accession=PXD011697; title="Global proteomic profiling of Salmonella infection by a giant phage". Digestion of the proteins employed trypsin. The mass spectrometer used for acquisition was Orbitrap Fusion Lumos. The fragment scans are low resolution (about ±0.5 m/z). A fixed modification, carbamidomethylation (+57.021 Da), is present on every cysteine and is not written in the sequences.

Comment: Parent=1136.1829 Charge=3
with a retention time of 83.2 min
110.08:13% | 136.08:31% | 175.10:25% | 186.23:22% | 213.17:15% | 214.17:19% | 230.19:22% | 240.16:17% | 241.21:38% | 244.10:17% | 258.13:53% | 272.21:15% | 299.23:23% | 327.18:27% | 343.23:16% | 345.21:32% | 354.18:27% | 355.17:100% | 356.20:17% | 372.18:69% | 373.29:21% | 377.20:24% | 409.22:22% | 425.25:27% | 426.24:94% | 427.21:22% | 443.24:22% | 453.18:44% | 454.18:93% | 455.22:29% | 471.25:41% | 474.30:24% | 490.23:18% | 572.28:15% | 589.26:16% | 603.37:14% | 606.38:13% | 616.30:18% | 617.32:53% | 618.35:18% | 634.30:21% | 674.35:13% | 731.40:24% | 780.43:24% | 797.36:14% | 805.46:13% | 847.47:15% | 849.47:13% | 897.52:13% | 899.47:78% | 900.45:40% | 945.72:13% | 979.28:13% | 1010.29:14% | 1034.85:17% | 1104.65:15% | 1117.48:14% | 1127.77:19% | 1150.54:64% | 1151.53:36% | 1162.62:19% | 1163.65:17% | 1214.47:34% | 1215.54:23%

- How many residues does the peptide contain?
  Length: 29 residues.

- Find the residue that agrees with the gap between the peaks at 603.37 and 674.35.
  Gap: 70.98 | Match: alanine (A) | Residue mass: 71.04

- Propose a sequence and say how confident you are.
  QENVYYYITTLNENYHM(ox)PAM(ox)PAGAEEGIR
Match confidence: very strong

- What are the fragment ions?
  [(175.10, "y1 +R"), (345.21, "y3 +GI"), (474.30, "y4 +E"), (603.37, "y5 +E"), (674.35, "y6 +A"), (731.40, "y7 +G"), (899.47, "y9 +PA"), (1117.48, "y11 +AM(ox)"), (1214.47, "y12 +P"), (1010.29, "y18²⁺"), (258.13, "b2 +QE"), (372.18, "b3 +N"), (471.25, "b4 +V"), (634.30, "b5 +Y"), (797.36, "b6 +Y"), (240.16, "b2-H2O"), (354.18, "b3-H2O"), (355.17, "b3-NH3"), (453.18, "b4-H2O"), (454.18, "b4-NH3"), (616.30, "b5-H2O"), (617.32, "b5-NH3"), (780.43, "b6-NH3"), (230.19, "a2"), (443.24, "a4"), (110.08, "Imm-H"), (136.08, "Imm-Y"), (356.20, "b3-NH3 isotope"), (373.29, "b3 isotope"), (455.22, "b4-NH3 isotope"), (618.35, "b5-NH3 isotope"), (900.45, "y9 isotope"), (1215.54, "y12 isotope")]

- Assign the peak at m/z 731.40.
  The peak at m/z 731.40 is assigned to y7, which represents the last 7 residues (GAEEGIR), charge 1+.

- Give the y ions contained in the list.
  y1, y3, y4, y5, y6, y7, y9, y11, y12 and y18.

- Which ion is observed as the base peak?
  The peak at m/z 355.17 belongs to b3-NH3, i.e. the first 3 residues (QEN), charge 1+ after loss of ammonia.

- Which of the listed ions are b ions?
  b2, b3, b4, b5 and b6.